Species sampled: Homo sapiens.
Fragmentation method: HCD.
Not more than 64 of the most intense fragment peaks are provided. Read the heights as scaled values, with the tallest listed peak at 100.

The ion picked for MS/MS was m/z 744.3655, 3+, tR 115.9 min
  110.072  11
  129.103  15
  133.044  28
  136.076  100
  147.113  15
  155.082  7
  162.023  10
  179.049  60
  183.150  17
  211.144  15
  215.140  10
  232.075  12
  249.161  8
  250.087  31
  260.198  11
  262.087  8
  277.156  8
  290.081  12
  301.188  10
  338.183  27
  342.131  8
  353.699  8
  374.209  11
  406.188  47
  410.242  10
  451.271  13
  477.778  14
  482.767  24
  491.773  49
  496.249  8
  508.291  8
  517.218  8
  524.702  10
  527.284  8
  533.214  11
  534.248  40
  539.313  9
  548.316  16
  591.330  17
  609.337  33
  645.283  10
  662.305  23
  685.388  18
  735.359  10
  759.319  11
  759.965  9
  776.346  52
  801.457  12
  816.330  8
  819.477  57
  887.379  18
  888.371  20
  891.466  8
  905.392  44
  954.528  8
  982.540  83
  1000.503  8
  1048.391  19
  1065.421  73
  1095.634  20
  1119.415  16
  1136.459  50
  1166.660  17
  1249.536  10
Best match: ISHLGTPLYLAC[Carbamidomethyl]ENQQRAC[Carbamidomethyl]
Confidence in the match: secure
Also possible: none
Mods: carbamidomethylation on C12 and carbamidomethylation on C19
Monoisotopic mass: 2230.0623 Da
Precursor error: +5.5 ppm
Order not fixed by the main ion series: I1-H3
Assignments:
imm(H): 110.072
imm(C(cam)): 133.044
imm(Y): 136.076
y1: 179.049
PL-CO internal: 183.150
PL internal: 211.144
y2-H2O: 232.075
LY-CO internal: 249.161
y2: 250.087
C[Carbamidomethyl]E-CO internal: 262.087
LY internal: 277.156
C[Carbamidomethyl]E internal: 290.081
b3: 338.183
b7²⁺: 353.699
PLY internal: 374.209
y3: 406.188
b8²⁺: 410.242
b4: 451.271
b9-H2O²⁺: 482.767
b9²⁺: 491.773
b5: 508.291
y4-NH3: 517.218
y8-NH3²⁺: 524.702
y8²⁺: 533.214
y4: 534.248
b10-H2O²⁺: 539.313
b10²⁺: 548.316
b6-H2O: 591.330
b6: 609.337
y5-NH3: 645.283
y5: 662.305
y6-NH3: 759.319
y6: 776.346
b8-H2O: 801.457
b8: 819.477
y7-H2O: 887.379
y7-NH3: 888.371
y7: 905.392
b9: 982.540
y8-NH3: 1048.391
y8: 1065.421
b10: 1095.634
y9: 1136.459
b11: 1166.660
y10: 1249.536